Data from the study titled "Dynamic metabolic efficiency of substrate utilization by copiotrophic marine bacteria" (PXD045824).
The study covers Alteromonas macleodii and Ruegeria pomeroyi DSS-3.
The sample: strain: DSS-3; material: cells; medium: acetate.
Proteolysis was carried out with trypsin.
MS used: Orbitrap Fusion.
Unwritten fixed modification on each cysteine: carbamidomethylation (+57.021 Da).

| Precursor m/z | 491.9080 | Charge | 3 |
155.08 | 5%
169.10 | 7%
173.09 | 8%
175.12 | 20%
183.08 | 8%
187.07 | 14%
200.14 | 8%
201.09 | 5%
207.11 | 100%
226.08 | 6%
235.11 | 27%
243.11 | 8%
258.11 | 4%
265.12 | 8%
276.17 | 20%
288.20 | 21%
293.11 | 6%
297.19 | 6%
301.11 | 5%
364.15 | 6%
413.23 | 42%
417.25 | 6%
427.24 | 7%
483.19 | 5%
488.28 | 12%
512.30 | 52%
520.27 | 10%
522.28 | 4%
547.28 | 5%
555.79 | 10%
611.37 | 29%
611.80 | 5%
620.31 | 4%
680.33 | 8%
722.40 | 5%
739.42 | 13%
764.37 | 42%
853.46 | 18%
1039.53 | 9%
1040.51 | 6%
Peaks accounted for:
175.12 → y1 +R
276.17 → y2 +T
413.23 → y3 +H
512.30 → y4 +V
611.37 → y5 +V
739.42 → y6 +Q
853.46 → y7 +N
427.24 → y7 2+
1039.53 → y9 +GE
520.27 → y9 2+
555.79 → y10 2+ +A
620.31 → y11 2+ +E
235.11 → b2 +AY
364.15 → b3 +E
722.40 → y6-NH3
547.28 → y10-NH3 2+
611.80 → y11-NH3 2+
173.09 → internal-EA-CO
183.08 → internal-EA-H2O
187.07 → internal-GE
201.09 → internal-EA
243.11 → internal-NQ
258.11 → internal-EAG
265.12 → internal-YE-CO
293.11 → internal-YE
301.11 → internal-GEN
Top candidate: AYEAGENQVVHTR (prob. 99%)
Mods: none
Molecular formula: C62H96N20O22
Mass error: +0.9 ppm
Share of listed intensity explained: 60%
Bond coverage: 10 of 12
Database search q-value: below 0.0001
Taxon: Ruegeria pomeroyi
Residues whose order the peaks leave open: A1-Y2, G5-E6